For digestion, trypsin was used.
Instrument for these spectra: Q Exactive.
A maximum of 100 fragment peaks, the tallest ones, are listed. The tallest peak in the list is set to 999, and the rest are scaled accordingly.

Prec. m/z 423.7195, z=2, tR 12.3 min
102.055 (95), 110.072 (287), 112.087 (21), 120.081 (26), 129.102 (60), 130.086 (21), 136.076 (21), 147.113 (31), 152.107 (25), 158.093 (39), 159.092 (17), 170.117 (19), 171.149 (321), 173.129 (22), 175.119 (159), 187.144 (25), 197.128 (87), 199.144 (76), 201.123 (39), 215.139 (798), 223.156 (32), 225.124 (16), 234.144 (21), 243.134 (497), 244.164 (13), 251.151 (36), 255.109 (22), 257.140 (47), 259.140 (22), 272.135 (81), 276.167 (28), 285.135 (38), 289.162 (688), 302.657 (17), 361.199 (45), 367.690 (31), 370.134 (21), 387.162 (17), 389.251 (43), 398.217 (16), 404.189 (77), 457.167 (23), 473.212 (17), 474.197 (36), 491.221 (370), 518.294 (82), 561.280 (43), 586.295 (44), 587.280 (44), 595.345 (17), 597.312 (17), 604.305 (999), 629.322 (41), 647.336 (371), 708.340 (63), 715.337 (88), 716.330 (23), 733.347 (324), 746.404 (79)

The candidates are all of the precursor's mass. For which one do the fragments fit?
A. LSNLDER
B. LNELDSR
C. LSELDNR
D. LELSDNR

(D)
Ion matches (b and y): 3 for A, 2 for B, 6 for C and 8 for D.

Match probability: 99%
Assigned peaks: [(102.055, "imm(E)"), (112.087, "imm(R-NH3)"), (158.093, "y1-NH3+"), (173.129, "int(LS-CO)"), (175.119, "y1+"), (201.123, "int(LS)"), (215.139, "a2+"), (225.124, "b2-H2O+"), (243.134, "b2+"), (272.135, "y2-NH3+"), (289.162, "y2+"), (302.657, "y5++"), (387.162, "y3-NH3+"), (404.189, "y3+"), (473.212, "y4-H2O+"), (474.197, "y4-NH3+"), (491.221, "y4+"), (586.295, "y5-H2O+"), (587.280, "y5-NH3+"), (604.305, "y5+"), (715.337, "y6-H2O+"), (733.347, "y6+")]